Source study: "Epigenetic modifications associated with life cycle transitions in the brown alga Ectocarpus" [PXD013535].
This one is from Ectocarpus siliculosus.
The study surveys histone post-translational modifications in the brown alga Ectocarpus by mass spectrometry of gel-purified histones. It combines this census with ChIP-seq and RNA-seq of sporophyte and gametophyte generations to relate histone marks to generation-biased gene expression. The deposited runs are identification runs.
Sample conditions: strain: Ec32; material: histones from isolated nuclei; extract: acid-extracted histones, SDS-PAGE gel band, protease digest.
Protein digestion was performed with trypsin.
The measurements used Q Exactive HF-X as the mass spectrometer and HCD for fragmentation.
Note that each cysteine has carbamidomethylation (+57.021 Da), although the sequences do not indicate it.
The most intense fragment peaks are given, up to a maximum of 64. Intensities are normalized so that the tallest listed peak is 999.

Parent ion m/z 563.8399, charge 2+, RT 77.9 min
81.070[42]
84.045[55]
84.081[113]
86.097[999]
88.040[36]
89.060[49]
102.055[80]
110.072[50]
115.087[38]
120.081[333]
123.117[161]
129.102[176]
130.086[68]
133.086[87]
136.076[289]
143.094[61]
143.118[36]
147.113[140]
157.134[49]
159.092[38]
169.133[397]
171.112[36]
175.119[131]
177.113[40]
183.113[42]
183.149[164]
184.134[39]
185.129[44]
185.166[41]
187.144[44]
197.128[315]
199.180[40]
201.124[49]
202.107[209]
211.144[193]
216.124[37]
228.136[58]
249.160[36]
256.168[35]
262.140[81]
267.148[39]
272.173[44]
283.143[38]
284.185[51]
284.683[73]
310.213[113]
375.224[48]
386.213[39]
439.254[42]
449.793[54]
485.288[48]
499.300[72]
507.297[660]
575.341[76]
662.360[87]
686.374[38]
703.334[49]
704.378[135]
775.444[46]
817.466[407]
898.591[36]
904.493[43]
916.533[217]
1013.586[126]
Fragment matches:
84.045: imm E-H2O
84.081: imm K-NH3
86.097: imm L/I
88.040: imm D
102.055: imm E
129.102: y1-H2O
130.086: y1-NH3
147.113: y1
169.133: internal PV-CO
183.113: internal SL-H2O
183.149: a2
197.128: internal PV
201.124: internal SL
211.144: b2
262.140: y2
310.213: b3
375.224: y3
439.254: internal PVLE
507.297: y9²⁺
575.341: y5
686.374: y6-H2O
704.378: y6
817.466: y7
916.533: y8
1013.586: y9
Top candidate: IPVLESLLDK
P(correct): 99%
Modifications: none
Error: +0.6 ppm
Matched intensity: 64%
Bond coverage: 8 of 9
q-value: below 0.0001
Protein: Phosphoglycerate kinase (Esi_0007_0171, D8LRT8)
Organism: Ectocarpus siliculosus
Neutral mass: 1125.665 Da
Stretches of unproven order: S6-L7